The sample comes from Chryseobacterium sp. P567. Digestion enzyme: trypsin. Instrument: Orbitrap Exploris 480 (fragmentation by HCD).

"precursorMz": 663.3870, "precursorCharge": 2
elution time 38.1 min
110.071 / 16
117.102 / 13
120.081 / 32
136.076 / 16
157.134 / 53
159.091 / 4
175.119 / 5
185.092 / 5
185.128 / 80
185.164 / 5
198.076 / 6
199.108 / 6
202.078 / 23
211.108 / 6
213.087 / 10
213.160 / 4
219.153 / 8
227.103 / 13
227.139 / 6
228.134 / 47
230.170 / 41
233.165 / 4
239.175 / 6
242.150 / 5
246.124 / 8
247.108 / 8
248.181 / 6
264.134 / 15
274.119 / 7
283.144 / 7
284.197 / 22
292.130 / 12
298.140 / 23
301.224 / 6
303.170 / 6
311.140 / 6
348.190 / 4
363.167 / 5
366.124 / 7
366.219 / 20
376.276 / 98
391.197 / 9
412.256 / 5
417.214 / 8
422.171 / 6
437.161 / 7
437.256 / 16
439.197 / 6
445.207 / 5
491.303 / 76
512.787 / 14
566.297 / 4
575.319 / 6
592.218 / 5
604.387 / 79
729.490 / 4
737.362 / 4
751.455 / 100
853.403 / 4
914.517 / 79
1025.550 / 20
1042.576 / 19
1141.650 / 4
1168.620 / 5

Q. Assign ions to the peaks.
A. y1 +K[TMT6plex] at 376.276; y2 +D at 491.303; y3 +L at 604.387; y4 +F at 751.455; y5 +Y at 914.517; y6 +Q at 1042.576; y7 +V at 1141.650; b2 +AL at 185.128; b3 +V at 284.197; b4 +Q at 412.256; b5 +Y at 575.319; y6-17 at 1025.550; y6-18^2+ at 512.787; a2 at 157.134; int LV-28 at 185.164; int LV at 213.160; int VQ at 228.134; int QY-28 at 264.134; int YF-28 at 283.144; int QY at 292.130; int YF at 311.140; int VQY at 391.197; int QYF at 439.197; imm F at 120.081; imm Y at 136.076; intact tag at 230.170

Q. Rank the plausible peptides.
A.
1) ALVQYFLDK[TMT6plex], 99%

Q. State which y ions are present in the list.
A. y1, y2, y3, y4, y5, y6 and y7.

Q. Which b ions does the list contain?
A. b2, b3, b4 and b5.

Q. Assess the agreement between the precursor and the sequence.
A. Computed m/z 663.3870, giving +0.1 ppm error.

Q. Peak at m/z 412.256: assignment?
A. The signal at m/z 412.256 corresponds to b4, namely the first 4 residues (ALVQ), charge 1+.